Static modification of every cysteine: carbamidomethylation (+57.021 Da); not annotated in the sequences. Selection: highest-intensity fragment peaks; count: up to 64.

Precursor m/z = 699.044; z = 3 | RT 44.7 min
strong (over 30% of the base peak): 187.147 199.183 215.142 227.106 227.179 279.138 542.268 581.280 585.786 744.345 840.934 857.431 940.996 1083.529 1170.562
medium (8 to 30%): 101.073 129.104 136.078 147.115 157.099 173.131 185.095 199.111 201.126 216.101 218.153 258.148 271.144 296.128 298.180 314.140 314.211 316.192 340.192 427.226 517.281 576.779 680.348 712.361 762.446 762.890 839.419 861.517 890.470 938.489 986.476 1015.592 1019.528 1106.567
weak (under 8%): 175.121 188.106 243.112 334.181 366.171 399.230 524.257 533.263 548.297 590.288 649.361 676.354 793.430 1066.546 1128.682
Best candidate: TITVGVTGGPHEQIMQEVAK (confidence 90%)
Modifications: none; Calculated monoisotopic mass: 2094.0779 Da; Intensity explained: 29%; Backbone bonds with an ion: 7 of 19; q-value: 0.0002; Source protein: Lipoprotein (metQ, A0A1D2KXD6); Position in protein: 34-53; Taxon: Brochothrix thermosphacta; Measured neutral mass: 2094.110 Da; Residues whose order the peaks leave open: T1-I2, G5-V6, G8-V18
Identified fragments: y1 = 147.115 | y2 = 218.153 | y13++ = 712.361 | y14++ = 762.890 | y16++ = 840.934 | y17++ = 890.470 | y18++ = 940.996 | b2 = 215.142 | b3 = 316.192 | y1-H2O = 129.104 | y2-NH3 = 201.126 | b3-H2O = 298.180 | a2 = 187.147 | internal TVG = 258.148 | internal ITV = 314.211 | imm Q = 101.073
Likely also present: NTNQVYQEIMR (2+, m/z 698.35): y1 = 175.121 | b2 = 216.101 | y4 = 548.297 | y5 = 676.354 | y6 = 839.419 | y7 = 938.489 | y8 = 1066.546

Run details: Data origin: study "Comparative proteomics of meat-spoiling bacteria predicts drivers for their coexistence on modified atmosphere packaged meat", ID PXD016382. Sample details: material: bacterial cells; medium: meat simulation medium; time: exponential growth phase. Proteolysis was carried out with trypsin. Precursors were fragmented using HCD; instrument: Q Exactive HF-X.